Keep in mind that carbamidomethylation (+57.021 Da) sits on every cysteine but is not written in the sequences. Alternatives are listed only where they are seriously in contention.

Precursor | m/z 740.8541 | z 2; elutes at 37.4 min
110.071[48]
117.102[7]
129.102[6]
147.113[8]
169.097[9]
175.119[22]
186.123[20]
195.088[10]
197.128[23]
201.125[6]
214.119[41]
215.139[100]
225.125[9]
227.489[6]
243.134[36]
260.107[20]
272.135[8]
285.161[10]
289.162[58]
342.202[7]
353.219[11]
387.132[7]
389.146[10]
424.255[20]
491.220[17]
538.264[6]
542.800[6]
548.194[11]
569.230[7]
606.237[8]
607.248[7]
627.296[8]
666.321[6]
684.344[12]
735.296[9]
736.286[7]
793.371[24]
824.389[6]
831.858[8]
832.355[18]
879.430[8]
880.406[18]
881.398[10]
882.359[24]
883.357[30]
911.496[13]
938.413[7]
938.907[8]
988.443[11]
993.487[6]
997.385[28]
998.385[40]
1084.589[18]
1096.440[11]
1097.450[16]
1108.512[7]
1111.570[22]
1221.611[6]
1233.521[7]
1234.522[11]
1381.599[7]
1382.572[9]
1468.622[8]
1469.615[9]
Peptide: VCLDLSPGYDN[+0.9840]VK - 0.75
Measured neutral mass: 1479.694 Da
Identified fragments: 147.113 = y1, 793.371 = y7, 880.406 = y8, 993.487 = y9, 1108.512 = y10, 1221.611 = y11, 260.107 = b2, 129.102 = y1-H2O, 824.389 = b8-H2O

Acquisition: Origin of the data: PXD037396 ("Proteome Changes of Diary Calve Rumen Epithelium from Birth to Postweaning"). Source species: Bos taurus. The proteins underwent trypsin digestion. Mass spectrometer Q Exactive HF, fragmentation HCD.